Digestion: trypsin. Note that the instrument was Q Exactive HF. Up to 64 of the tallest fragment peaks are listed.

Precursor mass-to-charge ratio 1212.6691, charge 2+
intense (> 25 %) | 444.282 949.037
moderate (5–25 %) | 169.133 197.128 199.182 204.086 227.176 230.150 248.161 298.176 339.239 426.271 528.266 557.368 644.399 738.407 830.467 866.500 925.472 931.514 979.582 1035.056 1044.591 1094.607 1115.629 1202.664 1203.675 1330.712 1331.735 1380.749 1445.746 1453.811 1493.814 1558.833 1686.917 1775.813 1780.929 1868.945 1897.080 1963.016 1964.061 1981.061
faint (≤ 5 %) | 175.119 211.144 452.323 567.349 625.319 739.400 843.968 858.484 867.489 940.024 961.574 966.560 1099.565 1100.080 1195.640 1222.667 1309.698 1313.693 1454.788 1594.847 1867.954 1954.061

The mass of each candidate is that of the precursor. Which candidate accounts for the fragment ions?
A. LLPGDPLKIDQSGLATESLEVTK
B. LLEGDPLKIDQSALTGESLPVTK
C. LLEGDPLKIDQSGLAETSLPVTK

LLEGDPLKIDQSALTGESLPVTK, choice B. How many b and y ions match? 3 for A, 31 for B and 27 for C.

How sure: high
Interpreted peaks: 169.13: int(PV-CO), 197.13: int(PV), 199.18: a_2, 211.14: int(PL), 227.18: b_2, 230.15: y_2-H2O, 248.16: y_2, 298.18: int(SLP), 339.24: int(PLK), 426.27: y_4-H2O, 444.28: y_4, 452.32: int(PLKI), 528.27: b_5, 557.37: y_5, 567.35: int(PLKID), 625.32: b_6, 644.40: y_6, 738.41: b_7, 830.47: y_8, 843.97: y_16++, 866.50: b_8, 925.47: b_18-H2O++, 931.51: y_9, 940.02: y_18-H2O++, 949.04: y_18++, 961.57: b_9-H2O, 979.58: b_9, 1035.06: y_20++, 1044.59: y_10, 1094.61: b_10, 1115.63: y_11, 1202.66: y_12, 1203.68: prec-H2O++, 1222.67: b_11, 1309.70: b_12, 1313.69: y_13-NH3, 1330.71: y_13, 1380.75: b_13, 1445.75: y_14, 1493.81: b_14, 1558.83: y_15, 1686.92: y_16, 1780.93: b_17, 1867.95: b_18, 1868.95: b_18 13C, 1897.08: y_18, 1963.02: b_19-H2O, 1981.06: b_19